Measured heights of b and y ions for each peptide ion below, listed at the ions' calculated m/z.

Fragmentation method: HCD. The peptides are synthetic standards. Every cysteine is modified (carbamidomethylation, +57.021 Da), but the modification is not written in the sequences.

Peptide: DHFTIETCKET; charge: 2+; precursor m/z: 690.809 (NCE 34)
120.066 2 y1
253.093 100 b2
372.172 2 b6^2
377.203 8 y3
400.162 30 b3
501.209 14 b4
537.234 3 y4
614.293 4 b5
631.280 2 b10^2
638.281 3 y5
743.336 6 b6
767.324 2 y6
844.384 4 b7
880.408 2 y7
981.456 3 y8
1004.414 1 b8
1128.524 2 y9

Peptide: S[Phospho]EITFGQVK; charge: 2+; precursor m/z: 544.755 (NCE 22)
147.113 10 y1
246.181 4 y2
297.048 8 b2
374.240 2 y3
396.734 10 y7^2
410.132 21 b3
431.261 21 y4
511.180 4 b4
578.330 29 y5
679.377 100 y6
792.461 25 y7
921.504 3 y8
942.397 2 b8

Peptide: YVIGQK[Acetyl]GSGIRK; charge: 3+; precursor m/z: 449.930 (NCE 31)
147.113 7 y1
263.139 30 b2
303.214 6 y2
376.223 1 b3
394.243 20 y7^2
458.272 10 y8^2
473.319 13 y4
486.783 85 y9^2
543.325 100 y10^2
560.352 15 y5
592.859 14 y11^2
617.373 81 y6
787.478 49 y7
915.537 7 y8
972.559 34 y9

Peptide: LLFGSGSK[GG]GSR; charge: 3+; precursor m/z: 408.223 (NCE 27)
175.119 8 y1
227.175 43 b2
262.151 5 y2
281.159 5 y4^2
319.172 47 y3
324.675 12 y5^2
353.186 15 y6^2
374.244 2 b3
396.702 55 y7^2
425.212 47 y8^2
498.746 100 y9^2
555.289 13 y10^2
561.310 18 y4
648.342 20 y5
705.364 40 y6
792.396 45 y7
849.417 82 y8
996.486 5 y9

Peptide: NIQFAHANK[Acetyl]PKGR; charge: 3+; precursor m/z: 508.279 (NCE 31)
175.119 7 y1
228.134 38 b2
232.140 6 y2
356.193 10 b3
406.741 18 y7^2
457.288 37 y4
475.270 95 y8^2
510.789 54 y9^2
584.323 100 y10^2
627.394 9 y5
648.352 87 y11^2
741.437 31 y6
812.474 44 y7
949.533 10 y8
1020.570 10 y9

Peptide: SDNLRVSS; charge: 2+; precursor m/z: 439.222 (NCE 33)
106.050 17 y1
193.082 15 y2
203.066 33 b2
293.651 6 b5^2
317.109 6 b3
338.193 1 y6^2
430.193 2 b4
448.251 34 y4
561.336 36 y5
586.294 26 b5
675.378 100 y6
685.363 10 b6
772.395 9 b7
790.405 24 y7

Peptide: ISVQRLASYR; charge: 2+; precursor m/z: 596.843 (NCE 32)
175.119 100 y1
201.123 29 b2
338.182 10 y2
383.222 7 y6^2
425.214 16 y3
428.250 7 b4
447.251 10 y7^2
496.251 31 y4
496.785 14 y8^2
540.301 21 y9^2
584.352 21 b5
609.336 54 y5
697.436 6 b6
768.473 22 b7
855.505 28 b8
1018.568 54 b9